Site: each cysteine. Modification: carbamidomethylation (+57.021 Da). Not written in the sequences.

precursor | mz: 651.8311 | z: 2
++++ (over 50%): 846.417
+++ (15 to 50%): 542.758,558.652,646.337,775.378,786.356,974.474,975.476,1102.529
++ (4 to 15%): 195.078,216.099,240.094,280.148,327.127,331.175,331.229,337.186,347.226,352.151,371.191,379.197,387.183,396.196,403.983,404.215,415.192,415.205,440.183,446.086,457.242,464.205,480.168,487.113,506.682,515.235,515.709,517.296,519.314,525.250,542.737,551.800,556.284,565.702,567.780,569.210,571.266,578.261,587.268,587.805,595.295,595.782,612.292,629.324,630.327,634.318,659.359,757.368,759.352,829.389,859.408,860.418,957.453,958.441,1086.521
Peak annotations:
ion	m/z
y7	846.42
y6	775.38
y9	1102.53
y9-H2O²⁺	542.76
y5	646.34
y8	974.47
b7	786.36
y6-H2O	757.37
y3	404.22
y7-NH3	829.39
y3-NH3	387.18
y4	517.30
b4	457.24
int(ELQ)	371.19
y7-NH3²⁺	415.21
int(SQQA)	415.19
int(SQ)	216.10
y8-NH3	957.45
Interpretation: LSQQAEELQEK - confident, 99%
PTMs: none
Precursor error: +1.0 ppm
Share of listed intensity explained: 49%
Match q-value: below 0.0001
From protein: Golgin A4 (GOLGA4, A0A3Q1N365)
Residues: 1099-1109
Measured neutral mass: 1301.648 Da

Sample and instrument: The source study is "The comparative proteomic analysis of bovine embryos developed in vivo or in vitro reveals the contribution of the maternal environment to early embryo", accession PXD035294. Sample species: Bos taurus. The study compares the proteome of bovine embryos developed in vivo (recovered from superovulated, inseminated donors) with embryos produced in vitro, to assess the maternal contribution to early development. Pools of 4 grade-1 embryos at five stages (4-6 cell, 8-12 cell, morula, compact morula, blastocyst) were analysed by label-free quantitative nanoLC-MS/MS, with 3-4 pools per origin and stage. Sample conditions: material: pool of 4 embryos; time: blastocyst. The proteins had been digested by trypsin. Which instrument? timsTOF.